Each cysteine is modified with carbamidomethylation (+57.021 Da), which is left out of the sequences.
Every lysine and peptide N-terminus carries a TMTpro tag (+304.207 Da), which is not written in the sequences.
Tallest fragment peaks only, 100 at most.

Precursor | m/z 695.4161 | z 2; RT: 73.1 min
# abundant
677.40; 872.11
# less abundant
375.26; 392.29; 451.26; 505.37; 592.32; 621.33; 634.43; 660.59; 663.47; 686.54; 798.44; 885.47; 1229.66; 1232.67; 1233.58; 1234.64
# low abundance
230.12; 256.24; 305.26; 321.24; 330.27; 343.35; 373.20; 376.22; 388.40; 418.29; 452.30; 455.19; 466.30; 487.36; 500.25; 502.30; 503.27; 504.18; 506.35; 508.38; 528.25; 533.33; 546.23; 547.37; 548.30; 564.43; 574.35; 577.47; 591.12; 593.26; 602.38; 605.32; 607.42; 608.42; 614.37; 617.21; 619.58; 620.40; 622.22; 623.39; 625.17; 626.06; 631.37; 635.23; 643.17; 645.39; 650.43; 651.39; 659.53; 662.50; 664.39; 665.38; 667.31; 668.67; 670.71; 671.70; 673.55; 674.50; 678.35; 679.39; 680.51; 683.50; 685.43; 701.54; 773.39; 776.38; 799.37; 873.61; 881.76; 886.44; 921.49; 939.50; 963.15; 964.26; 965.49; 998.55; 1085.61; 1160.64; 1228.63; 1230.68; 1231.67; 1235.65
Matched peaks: 392.29 b1, 451.26 y1, 452.30 y1 13C, 505.37 b2, 506.35 b2 13C, 592.32 b3, 593.26 b3 13C, 614.37 y2, 686.54 prec-H2O++, 798.44 y4, 799.37 y4 13C, 885.47 y5, 886.44 y5 13C, 939.50 b6, 998.55 y6
Proposed peptide: SISPSYK
ID confidence: 0.98
Calculated monoisotopic mass: 1388.8161 Da | Precursor error: +1.1 ppm | Intensity explained: 19% | Bond coverage: 5 of 6 | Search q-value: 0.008 | From protein: Tetratricopeptide repeat protein 13 (TTC13, Q8NBP0) | Residues: 823-829 | Species: Homo sapiens | Precursor neutral mass: 1388.818 Da | Order not fixed by the main ion series: P4-S5

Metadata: organism=Homo sapiens. Conditions of this sample: strain: HEK293; material: streptavidin pulldown of cell lysate; extract: biotinylated proteins (BASU proximity labelling, streptavidin enrichment); mixed conditions: ZIKV sfRNA-BoxB or control RNA motif, Zika virus or mock infection. Proteolysis: trypsin. Which instrument and fragmentation? Q Exactive HF and CID. MS2 resolution: low (0.5 m/z tolerance).